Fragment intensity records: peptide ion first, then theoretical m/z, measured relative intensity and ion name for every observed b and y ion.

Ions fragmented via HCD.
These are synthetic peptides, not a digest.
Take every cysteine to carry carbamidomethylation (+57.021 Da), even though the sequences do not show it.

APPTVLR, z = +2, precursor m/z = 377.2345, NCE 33
169.097 23 b2
175.119 65 y1
288.203 8 y2
293.190 24 y5(2+)
387.271 17 y3
488.319 44 y4
585.372 100 y5

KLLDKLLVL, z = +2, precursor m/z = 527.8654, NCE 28
132.102 19 y1
231.170 48 y2
242.186 19 b2
344.254 2 y3
355.270 17 b3
356.242 2 b6(2+)
412.784 26 b7(2+)
457.338 1 y4
462.318 100 b8(2+)
470.297 32 b4
585.433 8 y5
598.392 11 b5
700.460 13 y6
711.476 22 b6
813.544 49 y7
824.560 55 b7
923.629 16 b8
926.628 27 y8

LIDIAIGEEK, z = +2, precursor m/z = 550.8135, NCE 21
227.175 45 b2
276.155 2 y2
342.202 19 b3
405.198 2 y3
455.286 7 b4
462.219 13 y4
494.271 2 y9(2+)
526.324 9 b5
575.304 12 y5
639.408 4 b6
646.341 26 y6
759.425 11 y7
874.452 100 y8
987.536 5 y9

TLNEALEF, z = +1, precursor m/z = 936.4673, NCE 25
215.139 11 b2
295.129 5 y2
329.182 23 b3
408.213 8 y3
458.225 46 b4
479.250 6 y4
529.262 100 b5
608.293 4 y5
642.346 76 b6
722.336 9 y6
771.388 69 b7

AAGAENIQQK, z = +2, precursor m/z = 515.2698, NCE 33
143.081 66 b2
147.113 50 y1
200.103 66 b3
275.171 26 y2
403.230 30 y3
516.314 27 y4
630.357 50 y5
759.400 56 y6
830.437 12 y7
887.458 100 y8

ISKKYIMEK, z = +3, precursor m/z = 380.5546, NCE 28
147.113 19 y1
201.123 3 b2
276.155 11 y2
406.223 3 y6(2+)
407.196 23 y3
457.313 1 b4
470.270 14 y7(2+)
497.276 2 b8(2+)
513.786 100 y8(2+)
520.280 14 y4
620.377 11 b5
683.343 31 y5
811.438 46 y6

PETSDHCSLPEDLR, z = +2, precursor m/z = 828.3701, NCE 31
175.119 11 y1
227.103 13 b2
288.203 100 y2
328.150 8 b3
403.230 6 y3
415.182 2 b4
530.209 16 b5
563.769 11 y9(2+)
621.283 3 y10(2+)
629.325 41 y5
664.799 7 y11(2+)
667.268 12 b6
715.322 39 y12(2+)
742.409 7 y6
779.844 11 y13(2+)
827.299 10 b7
829.441 27 y7
914.331 8 b8
989.472 26 y8
1027.415 28 b9
1126.531 23 y9
1241.558 6 y10
1328.590 6 y11
1368.537 27 b12
1429.638 6 y12

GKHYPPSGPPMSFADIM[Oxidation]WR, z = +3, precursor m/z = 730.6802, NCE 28
175.119 17 y1
186.124 4 b2
323.183 3 b3
361.198 6 y2
412.706 7 b8(2+)
461.233 62 b9(2+)
486.246 79 b4
508.234 7 y3
509.759 34 b10(2+)
575.279 36 b11(2+)
583.299 16 b5
618.795 21 b12(2+)
621.318 23 y4
635.291 6 y10(2+)
683.818 79 y11(2+)
692.329 23 b13(2+)
727.848 19 b14(2+)
767.383 9 b7
785.361 19 b15(2+)
804.371 9 y14(2+)
807.382 61 y6
824.405 39 b8
852.897 100 y15(2+)
934.429 5 y16(2+)
954.450 35 y7
1041.482 53 y8
1149.551 9 b11
1172.523 18 y9
1269.575 47 y10

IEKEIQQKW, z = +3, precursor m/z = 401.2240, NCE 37
205.097 70 y1
243.134 26 b2
333.192 100 y2
371.229 13 b3
461.251 13 y3
480.269 4 y7(2+)
500.271 30 b4
589.309 9 y4
702.393 9 y5
831.436 9 y6